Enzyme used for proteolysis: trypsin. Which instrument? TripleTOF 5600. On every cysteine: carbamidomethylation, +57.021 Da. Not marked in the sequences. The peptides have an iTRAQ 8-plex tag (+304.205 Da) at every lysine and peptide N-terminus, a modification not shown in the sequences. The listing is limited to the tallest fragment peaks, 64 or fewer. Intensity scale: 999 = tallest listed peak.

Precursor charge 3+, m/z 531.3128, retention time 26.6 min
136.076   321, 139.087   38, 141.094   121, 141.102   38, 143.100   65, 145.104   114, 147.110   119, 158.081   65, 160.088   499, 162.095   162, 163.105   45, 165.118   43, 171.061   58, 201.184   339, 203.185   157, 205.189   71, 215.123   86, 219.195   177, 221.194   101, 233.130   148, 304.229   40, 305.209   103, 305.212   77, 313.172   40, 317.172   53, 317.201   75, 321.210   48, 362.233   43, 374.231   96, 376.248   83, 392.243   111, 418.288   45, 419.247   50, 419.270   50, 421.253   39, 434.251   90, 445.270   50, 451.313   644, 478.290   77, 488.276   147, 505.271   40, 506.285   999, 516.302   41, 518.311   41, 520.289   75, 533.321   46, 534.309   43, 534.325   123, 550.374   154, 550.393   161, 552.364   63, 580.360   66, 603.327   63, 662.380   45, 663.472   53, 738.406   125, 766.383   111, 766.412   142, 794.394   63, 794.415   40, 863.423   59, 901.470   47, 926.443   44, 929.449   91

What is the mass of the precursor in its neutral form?
First m/z − 1.00728, then × 3: 1590.917 Da.

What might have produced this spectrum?
SNPYYIVK - high

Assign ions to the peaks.
136.076 -> imm(Y); 305.212 -> whole tag; 392.243 -> b1; 451.313 -> y1; 478.290 -> a2; 488.276 -> b2-H2O; 506.285 -> b2; 550.393 -> y2; 663.472 -> y3; 738.406 -> a4; 766.412 -> b4; 901.470 -> a5; 929.449 -> b5

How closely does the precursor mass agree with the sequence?
Theoretical m/z 531.3150; mass error -4.1 ppm.

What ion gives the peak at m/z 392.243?
The ion observed at m/z 392.243 is b1. It represents the first residue (S), charge 1+.

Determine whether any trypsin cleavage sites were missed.
No, none.

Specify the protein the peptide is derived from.
Structural maintenance of chromosomes protein 3 (Smc3, Q9CW03), residues 133 to 140.